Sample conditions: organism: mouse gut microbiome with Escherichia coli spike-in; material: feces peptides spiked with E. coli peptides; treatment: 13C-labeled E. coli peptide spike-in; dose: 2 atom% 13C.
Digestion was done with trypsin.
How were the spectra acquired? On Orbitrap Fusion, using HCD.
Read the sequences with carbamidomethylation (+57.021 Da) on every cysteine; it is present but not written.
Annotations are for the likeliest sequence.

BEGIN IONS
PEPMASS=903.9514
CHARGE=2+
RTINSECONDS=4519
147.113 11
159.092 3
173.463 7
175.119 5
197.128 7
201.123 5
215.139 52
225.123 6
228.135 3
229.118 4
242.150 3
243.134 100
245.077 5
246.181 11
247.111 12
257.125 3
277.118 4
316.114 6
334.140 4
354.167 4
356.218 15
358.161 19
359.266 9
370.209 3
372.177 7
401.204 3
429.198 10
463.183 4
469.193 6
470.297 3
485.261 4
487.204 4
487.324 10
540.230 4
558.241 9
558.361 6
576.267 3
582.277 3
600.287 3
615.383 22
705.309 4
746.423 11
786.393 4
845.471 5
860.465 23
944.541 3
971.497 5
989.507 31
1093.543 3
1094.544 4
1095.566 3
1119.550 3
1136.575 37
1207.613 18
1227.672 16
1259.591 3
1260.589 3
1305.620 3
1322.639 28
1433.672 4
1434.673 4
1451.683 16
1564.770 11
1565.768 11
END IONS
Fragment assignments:
b2+: 243.134
a2+: 215.139
y10+: 1136.575
y9+: 989.507
y12+: 1322.639
y8+: 860.465
y6+: 615.383
internal LED: 358.161
y11+: 1207.613
y13+: 1451.683
b3+: 356.218
y7+: 746.423
y14+ isotope: 1565.768
y2+: 246.181
y14+: 1564.770
y1+: 147.113
internal LEDA: 429.198
y4+: 487.324
y3+: 359.266
internal ELE: 372.177
internal EDA: 316.114
y5+: 558.361
b2-H2O+: 225.123
internal ED: 245.077
y9-H2O+: 971.497
internal ELE-H2O: 354.167
internal ELED: 487.204
y13-H2O+ isotope: 1434.673
y13-H2O+: 1433.672
internal FE: 277.118
internal DAF: 334.140
b4+: 485.261
internal EDAF: 463.183
internal GAQL: 370.209
b5+: 600.287
y12-NH3+: 1305.620
b5-H2O+: 582.277
y10-NH3+: 1119.550
y4-NH3+: 470.297
internal GAQ: 257.125
internal QL: 242.150
Peptide matches:
- IELEDAFENMGAQLVK [very high, 99%]
Calculated monoisotopic mass: 1805.8870 Da
Precursor mass error: +0.7 ppm
Matched intensity: 82%
Bonds covered: 14 of 15
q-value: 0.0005
Cleavage: one end was not made by the enzyme